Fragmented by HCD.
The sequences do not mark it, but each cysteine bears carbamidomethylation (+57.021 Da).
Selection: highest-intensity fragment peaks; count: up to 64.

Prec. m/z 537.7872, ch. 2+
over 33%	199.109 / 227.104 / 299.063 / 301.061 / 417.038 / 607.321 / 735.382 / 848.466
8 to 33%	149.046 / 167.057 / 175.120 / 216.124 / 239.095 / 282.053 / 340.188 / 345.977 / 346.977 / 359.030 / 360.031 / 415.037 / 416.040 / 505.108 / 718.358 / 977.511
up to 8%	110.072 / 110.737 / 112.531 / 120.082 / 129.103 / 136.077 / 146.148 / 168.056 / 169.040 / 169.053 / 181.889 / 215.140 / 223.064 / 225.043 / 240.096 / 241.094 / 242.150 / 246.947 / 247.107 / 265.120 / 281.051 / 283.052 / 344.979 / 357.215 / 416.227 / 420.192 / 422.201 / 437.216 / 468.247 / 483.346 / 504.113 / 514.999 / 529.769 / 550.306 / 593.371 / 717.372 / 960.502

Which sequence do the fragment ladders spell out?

The 2+ precursor at m/z 537.7872 corresponds to a neutral mass of 1073.560 Da.

The y series is read from the C-terminus and starts from water plus a proton (19.018):
y1 175.120: +156.102 = R
y3 437.216: +262.096 = a gap that may be D + F, or M + M (this step gives no order)
y4 550.306: +113.090 = L/I
y5 607.321: +57.015 = G
y6 735.382: +128.061 = Q
y7 848.466: +113.084 = L/I
y8 977.511: +129.045 = E
MH+ minus the last y ion: 97.06 = P

The b ladder begins at 1.007 (a proton) and is read from the N-terminus:
b2 227.104: +226.097 = a gap that may be E + P (this step gives no order)
b3 340.188: +113.084 = L/I
b4 468.247: +128.059 = Q

The steps fix PELQGL(262.096 Da)R, where a mass stands for residues that they leave open. Leu and Ile weigh the same, so both are written L.

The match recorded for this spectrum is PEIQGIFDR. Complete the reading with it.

FD weighs 262.095, for the gap of 262.096.
The peptide's calculated mass is 1073.551 Da.

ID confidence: high
Fragment assignments:
m/z 120.082: Imm-F
m/z 175.120: y1
m/z 199.109: a2
m/z 227.104: b2
m/z 242.150: int IQ
m/z 340.188: b3
m/z 416.227: y7-NH3 2+
m/z 420.192: y3-NH3
m/z 437.216: y3
m/z 468.247: b4
m/z 550.306: y4
m/z 607.321: y5
m/z 717.372: y6-H2O
m/z 718.358: y6-NH3
m/z 735.382: y6
m/z 848.466: y7
m/z 977.511: y8